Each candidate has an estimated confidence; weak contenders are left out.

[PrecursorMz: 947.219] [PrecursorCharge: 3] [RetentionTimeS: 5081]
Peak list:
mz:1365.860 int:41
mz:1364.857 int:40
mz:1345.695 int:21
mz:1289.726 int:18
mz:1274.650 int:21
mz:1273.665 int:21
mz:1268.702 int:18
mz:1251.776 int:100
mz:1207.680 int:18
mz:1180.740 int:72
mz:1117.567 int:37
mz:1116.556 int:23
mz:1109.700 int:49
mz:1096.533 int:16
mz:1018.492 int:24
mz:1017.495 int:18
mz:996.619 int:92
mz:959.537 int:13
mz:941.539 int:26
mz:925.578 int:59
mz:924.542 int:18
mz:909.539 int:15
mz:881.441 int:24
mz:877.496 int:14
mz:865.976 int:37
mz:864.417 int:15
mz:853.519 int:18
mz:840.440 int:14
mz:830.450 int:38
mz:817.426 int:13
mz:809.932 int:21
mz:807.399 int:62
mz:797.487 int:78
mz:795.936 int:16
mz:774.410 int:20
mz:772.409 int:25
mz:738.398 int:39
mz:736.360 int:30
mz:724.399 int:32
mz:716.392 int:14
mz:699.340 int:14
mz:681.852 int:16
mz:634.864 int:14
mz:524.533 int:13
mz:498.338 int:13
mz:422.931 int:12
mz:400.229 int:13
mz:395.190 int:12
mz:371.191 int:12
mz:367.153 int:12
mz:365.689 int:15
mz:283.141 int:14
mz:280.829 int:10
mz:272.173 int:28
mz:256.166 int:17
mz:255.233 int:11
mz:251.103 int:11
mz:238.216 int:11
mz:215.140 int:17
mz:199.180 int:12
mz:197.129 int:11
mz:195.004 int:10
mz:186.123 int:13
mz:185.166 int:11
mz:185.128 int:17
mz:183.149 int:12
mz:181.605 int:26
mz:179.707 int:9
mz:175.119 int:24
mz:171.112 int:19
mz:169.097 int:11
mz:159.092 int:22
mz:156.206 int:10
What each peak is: 175.119 is y1 +R, 272.173 is y2 +P, 498.338 is y4 +II, 797.487 is y7 +GLE, 925.578 is y8 +K, 996.619 is y9 +A, 1109.700 is y10 +I, 1180.740 is y11 +A, 1251.776 is y12 +A, 1364.857 is y13 +I, 736.360 is b6, 807.399 is b7 +A, 864.417 is b8 +G, 681.852 is b12++, 738.398 is b13++ +L, 830.450 is b15++ +IA, 865.976 is b16++ +A, 251.103 is a2, 941.539 is precursor-NH3+++, 171.112 is internal GL, 186.123 is internal GK, 197.129 is internal TI-H2O, 215.140 is internal TI, 371.191 is internal EQL, 1365.860 is y13 isotope
Top hit: DYSRTIAGKEQLLIAAIAKGLEIIPR
Conf.: confident, 99%
Modified residues: none | Matched intensity: 54% | Cleavages seen: 14 of 25 | From protein: T-complex protein 1 subunit eta (CCT7, Q9VHL2) | Protein positions: 421-446 | Organism: Drosophila melanogaster | Measured neutral mass: 2838.635 Da | Order not fixed by the main ion series: D1-I6, K9-L12, G20-E22
Another precursor seems to contribute: ALALDLVRGEIDQVAGVVNMSWVQPR [z=3] - 185.128 is b2, 256.166 is b3, 400.229 is y3, 772.409 is y6, 1017.495 is y8, 1116.556 is y9

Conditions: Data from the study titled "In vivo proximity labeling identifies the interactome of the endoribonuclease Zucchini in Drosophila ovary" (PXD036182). The biological material was derived from Drosophila melanogaster. Conditions of this sample: material: ovary; genotype: transgenic Zucchini-TurboID; treatment: bait: Zucchini-TurboID; extract: streptavidin-enriched biotinylated peptides. Digested with trypsin. The fragmentation method was HCD, and the measurements were made on Orbitrap Eclipse.